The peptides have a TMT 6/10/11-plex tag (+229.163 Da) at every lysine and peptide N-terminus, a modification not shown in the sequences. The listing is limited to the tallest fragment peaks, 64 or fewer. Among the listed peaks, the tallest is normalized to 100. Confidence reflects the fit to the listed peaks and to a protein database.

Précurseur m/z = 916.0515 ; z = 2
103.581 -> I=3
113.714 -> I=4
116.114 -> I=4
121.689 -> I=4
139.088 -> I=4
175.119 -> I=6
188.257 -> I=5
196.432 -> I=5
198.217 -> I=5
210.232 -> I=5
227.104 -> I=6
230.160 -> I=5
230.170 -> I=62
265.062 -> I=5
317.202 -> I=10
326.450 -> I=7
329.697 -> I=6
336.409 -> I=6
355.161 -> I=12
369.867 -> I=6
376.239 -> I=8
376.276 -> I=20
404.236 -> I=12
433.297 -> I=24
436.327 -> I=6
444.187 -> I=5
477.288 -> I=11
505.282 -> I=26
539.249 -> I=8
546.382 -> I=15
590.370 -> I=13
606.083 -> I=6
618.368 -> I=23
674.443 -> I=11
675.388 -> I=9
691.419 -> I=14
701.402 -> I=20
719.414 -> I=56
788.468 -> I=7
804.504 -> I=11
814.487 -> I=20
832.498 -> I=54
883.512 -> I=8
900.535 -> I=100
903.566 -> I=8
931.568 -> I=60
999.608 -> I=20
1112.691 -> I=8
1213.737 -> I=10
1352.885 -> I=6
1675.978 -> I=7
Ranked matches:
1. SSTLTLVPEQIGK (99%)
PTMs: only the fixed ones | Calculated mass: 1830.0868 Da | Precursor mass error: +0.9 ppm | Bond coverage: 11 of 12 | From protein: Target of myb1 like 1 membrane trafficking protein (TOM1L1, A0A8C0N8A7) | Taxon: Canis lupus
Peak annotations:
227.10: internal-PE
230.17: intact tag
317.20: b1
355.16: internal-PEQ
376.24: a2
376.28: y1
404.24: b2
433.30: y2
477.29: a3
505.28: b3
546.38: y3
590.37: a4
618.37: b4
674.44: y4
691.42: a5
701.40: b5-H2O
719.41: b5
804.50: a6
814.49: b6-H2O
832.50: b6
883.51: y6-NH3
900.54: y6
931.57: b7
999.61: y7
1112.69: y8
1213.74: y9

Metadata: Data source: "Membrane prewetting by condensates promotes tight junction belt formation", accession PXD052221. This one is from Canis lupus familiaris. APEX2 biotin-phenol labelling, SP3 digestion with trypsin, TMT10plex labelling, high-pH fractionation into 6 fractions, nanoLC on Orbitrap Fusion Lumos, data-dependent acquisition. Recorded for this sample: strain: MDCK-II. The protein sample was treated with trypsin for digestion. Acquisition was done on Orbitrap Fusion Lumos.